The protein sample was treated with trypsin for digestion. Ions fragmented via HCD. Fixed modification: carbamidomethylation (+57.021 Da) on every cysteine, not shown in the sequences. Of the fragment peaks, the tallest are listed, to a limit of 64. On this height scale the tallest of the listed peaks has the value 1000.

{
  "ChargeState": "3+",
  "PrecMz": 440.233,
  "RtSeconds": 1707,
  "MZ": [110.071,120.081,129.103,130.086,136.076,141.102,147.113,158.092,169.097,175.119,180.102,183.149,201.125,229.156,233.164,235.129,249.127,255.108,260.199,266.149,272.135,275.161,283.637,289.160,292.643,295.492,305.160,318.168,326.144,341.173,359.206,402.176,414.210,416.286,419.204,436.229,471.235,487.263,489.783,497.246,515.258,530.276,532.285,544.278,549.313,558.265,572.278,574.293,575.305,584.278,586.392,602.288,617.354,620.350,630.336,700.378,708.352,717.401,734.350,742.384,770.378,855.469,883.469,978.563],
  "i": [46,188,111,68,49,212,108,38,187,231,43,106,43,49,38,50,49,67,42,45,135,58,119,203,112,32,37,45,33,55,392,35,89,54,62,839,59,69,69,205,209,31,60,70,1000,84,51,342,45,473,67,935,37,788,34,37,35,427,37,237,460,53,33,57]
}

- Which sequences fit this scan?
  DRAATSPALFNR
Reliability: 0.99
Lower-ranked matches: n/a

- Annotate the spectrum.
  y(4): 549.313
b(6): 602.288
y(3): 436.229
y(5): 620.350
b(6)-H2O: 584.278
b(8): 770.378
y(6): 717.401
y(6)++: 359.206
a(6): 574.293
a(8): 742.384
y(1): 175.119
internal PA-CO: 141.102
b(5): 515.258
b(5)-H2O: 497.246
y(2): 289.160
F immonium: 120.081
internal PA: 169.097
b(2): 272.135
b(6)-H2O++: 292.643
b(4): 414.210
a(5): 487.263
b(2)-NH3: 255.108
y(3)-NH3: 419.204
y(4)-NH3: 532.285
y(4)++: 275.161
b(7)-H2O++: 341.173
a(9): 855.469
b(5)-H2O++: 249.127
y(1)-NH3: 158.092
y(6)-NH3: 700.378
b(9): 883.469
b(3)-NH3: 326.144